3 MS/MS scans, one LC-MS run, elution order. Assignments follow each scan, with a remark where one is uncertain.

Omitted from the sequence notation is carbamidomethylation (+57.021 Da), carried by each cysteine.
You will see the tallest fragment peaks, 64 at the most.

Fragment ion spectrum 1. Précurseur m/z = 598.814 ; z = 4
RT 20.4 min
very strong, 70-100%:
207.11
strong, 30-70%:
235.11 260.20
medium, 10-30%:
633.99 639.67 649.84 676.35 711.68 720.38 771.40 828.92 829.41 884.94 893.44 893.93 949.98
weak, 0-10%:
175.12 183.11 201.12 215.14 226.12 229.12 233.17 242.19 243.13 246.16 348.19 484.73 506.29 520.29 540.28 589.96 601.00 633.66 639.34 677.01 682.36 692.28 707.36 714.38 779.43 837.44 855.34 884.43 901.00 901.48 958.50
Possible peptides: none found

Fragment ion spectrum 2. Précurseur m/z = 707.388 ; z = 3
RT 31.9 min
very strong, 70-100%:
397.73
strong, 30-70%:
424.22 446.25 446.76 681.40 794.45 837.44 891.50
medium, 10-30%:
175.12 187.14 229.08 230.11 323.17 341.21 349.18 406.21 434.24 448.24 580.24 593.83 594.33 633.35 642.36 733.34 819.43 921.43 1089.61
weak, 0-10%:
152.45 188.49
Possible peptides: not identified

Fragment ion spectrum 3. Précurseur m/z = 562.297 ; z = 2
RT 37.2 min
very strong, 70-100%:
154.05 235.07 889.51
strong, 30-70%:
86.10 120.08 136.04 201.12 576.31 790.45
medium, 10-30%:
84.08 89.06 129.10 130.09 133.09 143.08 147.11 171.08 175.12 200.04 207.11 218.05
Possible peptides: not identified

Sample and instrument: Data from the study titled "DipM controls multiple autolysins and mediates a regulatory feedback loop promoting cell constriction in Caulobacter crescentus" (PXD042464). The origin of the sample is Caulobacter vibrioides. Enzymatic digestion was performed using trypsin. Mass spectrometer: Q Exactive Plus. Fragmentation method: HCD.